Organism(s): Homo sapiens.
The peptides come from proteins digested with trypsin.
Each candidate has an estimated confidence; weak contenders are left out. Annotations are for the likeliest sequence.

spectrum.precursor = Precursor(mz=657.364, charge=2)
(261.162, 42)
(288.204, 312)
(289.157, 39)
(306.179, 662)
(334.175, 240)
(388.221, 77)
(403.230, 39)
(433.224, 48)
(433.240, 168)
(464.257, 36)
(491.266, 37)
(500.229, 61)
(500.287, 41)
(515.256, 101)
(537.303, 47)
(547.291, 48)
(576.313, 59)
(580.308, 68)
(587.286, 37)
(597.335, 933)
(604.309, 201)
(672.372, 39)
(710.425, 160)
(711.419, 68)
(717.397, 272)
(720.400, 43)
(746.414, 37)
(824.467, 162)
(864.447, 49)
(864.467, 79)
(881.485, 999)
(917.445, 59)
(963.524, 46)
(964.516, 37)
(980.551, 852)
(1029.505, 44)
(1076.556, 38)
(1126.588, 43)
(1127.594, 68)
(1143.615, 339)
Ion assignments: 288.20 [y2 +IR], 403.23 [y3 +D], 500.29 [y4 +P], 597.34 [y5 +P], 710.43 [y6 +L], 824.47 [y7 +N], 881.49 [y8 +G], 980.55 [y9 +V], 1143.62 [y10 +Y], 334.18 [b2 +(cam)-IY], 433.24 [b3 +V], 604.31 [b5 +GN], 717.40 [b6 +L], 580.31 [y5-NH3], 864.47 [y8-NH3], 963.52 [y9-NH3], 1126.59 [y10-NH3], 587.29 [b5-NH3], 306.18 [a2], 576.31 [a5]
Putative peptide: (cam)-IYVGNLPPDIR 85%
Chemical formula: C60H96N16O17 | Explained intensity: 85% | Neutral mass: 1312.713 Da